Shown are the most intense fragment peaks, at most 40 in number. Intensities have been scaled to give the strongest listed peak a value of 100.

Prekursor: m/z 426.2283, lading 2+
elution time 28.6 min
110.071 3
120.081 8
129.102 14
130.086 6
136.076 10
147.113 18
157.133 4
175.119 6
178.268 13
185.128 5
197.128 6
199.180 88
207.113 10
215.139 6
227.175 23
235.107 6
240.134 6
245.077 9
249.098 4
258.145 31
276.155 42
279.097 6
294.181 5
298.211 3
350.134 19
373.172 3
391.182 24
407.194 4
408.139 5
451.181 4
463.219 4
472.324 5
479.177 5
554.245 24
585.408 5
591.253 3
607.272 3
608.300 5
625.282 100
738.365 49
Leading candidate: ILAYDEK (prob. 0.99)
Elemental formula: C39H62N8O13; Precursor mass error: -1.9 ppm; Matched intensity: 86%; Backbone bonds with an ion: 6 of 6; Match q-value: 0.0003; Protein match: A-type potassium channel modulatory protein DPP6 (DPP6, A0A2I3MY52); Position in protein: 489-495; Measured neutral mass: 850.442 Da; Order not fixed by the main ion series: none
Assignments:
* 129.102 = y1-H2O
* 130.086 = y1-NH3
* 136.076 = immonium Y
* 147.113 = y1
* 157.133 = int. LA-CO
* 185.128 = int. LA
* 199.180 = a2
* 207.113 = int. AY-CO
* 227.175 = b2
* 235.107 = int. AY
* 245.077 = int. DE
* 258.145 = y2-H2O
* 276.155 = y2
* 279.097 = int. YD
* 298.211 = b3
* 350.134 = int. AYD
* 373.172 = y3-H2O
* 391.182 = y3
* 408.139 = int. YDE
* 463.219 = int. LAYD
* 479.177 = int. AYDE
* 554.245 = y4
* 607.272 = y5-H2O
* 625.282 = y5
* 738.365 = y6

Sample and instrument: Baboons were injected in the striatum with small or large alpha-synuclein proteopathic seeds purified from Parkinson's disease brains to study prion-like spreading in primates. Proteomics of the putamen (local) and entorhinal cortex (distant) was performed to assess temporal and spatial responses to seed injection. Protease for the digest: trypsin. How were the spectra acquired? On Orbitrap Fusion Lumos, using HCD.